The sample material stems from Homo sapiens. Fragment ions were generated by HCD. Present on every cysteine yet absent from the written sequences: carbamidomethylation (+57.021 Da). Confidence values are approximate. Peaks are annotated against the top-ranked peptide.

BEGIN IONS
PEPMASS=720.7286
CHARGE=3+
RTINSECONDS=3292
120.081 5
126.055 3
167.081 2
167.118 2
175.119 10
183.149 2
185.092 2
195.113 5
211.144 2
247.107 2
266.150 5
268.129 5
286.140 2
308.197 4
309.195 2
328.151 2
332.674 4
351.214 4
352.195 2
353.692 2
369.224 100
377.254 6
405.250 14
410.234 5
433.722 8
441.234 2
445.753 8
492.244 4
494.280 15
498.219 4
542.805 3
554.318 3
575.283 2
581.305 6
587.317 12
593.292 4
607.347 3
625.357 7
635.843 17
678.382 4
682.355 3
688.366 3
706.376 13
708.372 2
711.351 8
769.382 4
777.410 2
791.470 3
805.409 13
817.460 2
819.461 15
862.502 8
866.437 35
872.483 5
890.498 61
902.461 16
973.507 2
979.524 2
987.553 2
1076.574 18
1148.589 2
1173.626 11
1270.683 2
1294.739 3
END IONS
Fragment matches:
ion	m/z
y1 +R	175.119
y3 +PP	369.224
y5 +PD	581.305
y6 +T	682.355
y7 +S	769.382
y8 +P	866.437
y8++	433.722
y9 +L	979.524
y10 +P	1076.574
y11 +P	1173.626
y11++	587.317
y12 +P	1270.683
y12++	635.843
b2 +PP	195.113
b3 +A	266.150
b5 +PE	492.244
b6 +T	593.292
b7 +L	706.376
b8 +L	819.461
b9 +A	890.498
b10 +P	987.553
b13 +PPL	1294.739
y3-H2O	351.214
y3-NH3	352.195
y6-H2O++	332.674
b6-H2O	575.283
b7-H2O	688.366
b9-H2O	872.483
a2	167.118
a7	678.382
a8	791.470
a9	862.502
internal-PS-H2O	167.081
internal-PL-CO	183.149
internal-PS	185.092
internal-PL	211.144
internal-PST-H2O	268.129
internal-PST	286.140
internal-PPL	308.197
internal-PET	328.151
internal-PPPL	405.250
internal-PETL	441.234
internal-PSTPD	498.219
internal-PETLL	554.318
internal-PETLLA	625.357
First choice: PPAPETLLAPPPLPSTPDPPR
Probability: 0.99
Mods: none; Monoisotopic mass: 2159.1627 Da; Explained intensity: 81%; Bond coverage: 16 of 20; Taxon: Homo sapiens; Neutral mass: 2159.164 Da